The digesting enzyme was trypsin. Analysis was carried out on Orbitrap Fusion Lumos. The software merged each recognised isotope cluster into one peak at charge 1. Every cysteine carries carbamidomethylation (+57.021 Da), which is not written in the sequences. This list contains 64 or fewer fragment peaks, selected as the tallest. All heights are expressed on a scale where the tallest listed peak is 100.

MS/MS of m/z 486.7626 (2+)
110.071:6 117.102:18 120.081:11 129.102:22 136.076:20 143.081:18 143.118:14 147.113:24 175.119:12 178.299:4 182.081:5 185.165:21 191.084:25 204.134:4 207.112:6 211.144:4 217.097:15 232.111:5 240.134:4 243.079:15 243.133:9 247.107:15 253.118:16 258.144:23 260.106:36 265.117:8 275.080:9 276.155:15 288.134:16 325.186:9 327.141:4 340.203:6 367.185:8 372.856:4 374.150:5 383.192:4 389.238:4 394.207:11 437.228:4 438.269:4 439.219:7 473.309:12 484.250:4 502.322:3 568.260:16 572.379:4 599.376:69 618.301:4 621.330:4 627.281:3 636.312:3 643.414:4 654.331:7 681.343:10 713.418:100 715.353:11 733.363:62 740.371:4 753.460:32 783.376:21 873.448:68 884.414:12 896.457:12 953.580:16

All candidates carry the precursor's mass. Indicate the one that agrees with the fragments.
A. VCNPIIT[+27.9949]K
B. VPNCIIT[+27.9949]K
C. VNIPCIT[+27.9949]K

Answer A: VCNPIIT[+27.9949]K. In terms of matched b and y ions, the counts are 10 for A, 6 for B and 5 for C.

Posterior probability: 0.90
Matched peaks: 147.113 [y1]; 276.155 [y2]; 389.238 [y3]; 502.322 [y4]; 599.376 [y5]; 713.418 [y6]; 873.448 [y7]; 437.228 [y7^2]; 260.106 [b2]; 374.150 [b3]; 129.102 [y1-H2O]; 258.144 [y2-H2O]; 232.111 [a2]; 325.186 [internal-NPI]; 438.269 [internal-NPII]